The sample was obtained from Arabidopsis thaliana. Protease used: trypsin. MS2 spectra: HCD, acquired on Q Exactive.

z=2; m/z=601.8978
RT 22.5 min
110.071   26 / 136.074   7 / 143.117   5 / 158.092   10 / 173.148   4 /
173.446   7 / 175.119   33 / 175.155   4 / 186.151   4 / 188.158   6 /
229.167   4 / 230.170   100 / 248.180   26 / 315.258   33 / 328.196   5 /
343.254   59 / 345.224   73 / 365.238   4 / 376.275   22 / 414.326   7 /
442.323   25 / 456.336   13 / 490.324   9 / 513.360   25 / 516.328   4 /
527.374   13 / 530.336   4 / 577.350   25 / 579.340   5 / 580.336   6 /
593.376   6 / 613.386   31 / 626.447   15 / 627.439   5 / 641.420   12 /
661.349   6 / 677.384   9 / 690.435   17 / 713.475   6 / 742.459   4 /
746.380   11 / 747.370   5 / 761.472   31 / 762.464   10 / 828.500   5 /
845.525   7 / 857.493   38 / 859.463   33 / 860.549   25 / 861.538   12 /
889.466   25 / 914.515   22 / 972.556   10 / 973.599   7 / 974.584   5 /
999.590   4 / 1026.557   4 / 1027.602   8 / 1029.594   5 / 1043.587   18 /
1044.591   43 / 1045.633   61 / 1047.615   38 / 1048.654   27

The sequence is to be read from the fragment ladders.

Converting the precursor at m/z 601.8978 (2+) to neutral mass gives 1201.781 Da.

y fragments, read from the C-terminus, starting with one water and one proton (19.018):
y1 376.275: +357.257 = K(+229.16)
y3 577.350: +201.075 = a gap that could be N + S
y4 690.435: +113.085 = L/I
y5 761.472: +71.037 = A
Intact peptide (MH+) less the final y ion: 441.32 = a gap that could be L/I + V, after taking off the terminal +229.16

With a proton (1.007) as the starting point, the b ladder from the N-terminus reads:
b1 343.254: +342.247 = L/I with the terminal +229.16
b2 442.323: +99.069 = V
b3 513.360: +71.037 = A
b4 626.447: +113.087 = L/I
b5 713.475: +87.028 = S
From the final b ion to the whole peptide (MH+ minus water): 471.30 = a gap that could be K(+229.16) + N

b 713.475 plus y 376.275 differs from the neutral mass plus two protons by 114.05 = N

The matched sequence, (tmt)-LVAISNK(tmt), has a theoretical mass of 1201.780 Da. The steps do not tell L from I, so the letters chosen there are not shown by the ladders.

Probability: 99%
Fragment ions: {"376.275": "y1", "577.350": "y3", "690.435": "y4", "761.472": "y5", "343.254": "b1", "442.323": "b2", "513.360": "b3", "626.447": "b4", "713.475": "b5", "315.258": "a1", "414.326": "a2", "230.170": "tag ion"}
Looks chimeric with: (tmt)-ILANTDGLR/2 at m/z 601.36, with y1 175.119, y3 345.224, b2 456.336, b3 527.374, b4 641.420, y7 746.380, b6 857.493, y8 859.463, b7 914.515, b8 1027.602